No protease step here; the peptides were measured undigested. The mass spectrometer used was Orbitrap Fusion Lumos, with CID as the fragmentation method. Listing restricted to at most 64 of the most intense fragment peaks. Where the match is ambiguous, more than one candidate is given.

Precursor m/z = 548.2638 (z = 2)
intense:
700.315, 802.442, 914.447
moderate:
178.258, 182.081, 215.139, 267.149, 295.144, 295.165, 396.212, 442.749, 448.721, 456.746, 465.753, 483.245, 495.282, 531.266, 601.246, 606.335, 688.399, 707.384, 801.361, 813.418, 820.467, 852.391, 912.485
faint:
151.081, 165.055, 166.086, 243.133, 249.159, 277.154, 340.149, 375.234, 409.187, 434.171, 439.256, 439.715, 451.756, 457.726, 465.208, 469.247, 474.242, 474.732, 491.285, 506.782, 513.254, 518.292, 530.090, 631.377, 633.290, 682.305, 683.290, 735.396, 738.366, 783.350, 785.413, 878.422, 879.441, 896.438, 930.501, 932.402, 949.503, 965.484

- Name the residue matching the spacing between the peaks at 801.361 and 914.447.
  Delta = 113.086; match: leucine or isoleucine (L/I) (residue mass 113.084).

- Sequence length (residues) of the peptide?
  9 amino acid residues.

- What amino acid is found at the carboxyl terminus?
  It is tyrosine (Y).

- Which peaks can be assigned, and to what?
  182.081 y1+ +Y
295.165 y2+ +L
396.212 y3+ +T
495.282 y4+ +V
738.366 y6+ +DQ
601.246 b5+
700.315 b6+ +V
801.361 b7+ +T
914.447 b8+ +L
340.149 b3-H2O+
682.305 b6-H2O+
683.290 b6-NH3+
783.350 b7-H2O+
896.438 b8-H2O+

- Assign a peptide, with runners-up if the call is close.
  EEVDQVTLY
Est. probability: 99%
Apparently also in the isolation window: YIITGGGFLR (2+, m/z 548.81): b2+ 277.154, b4+ 491.285, y6+ 606.335, y7+ 707.384, y8+ 820.467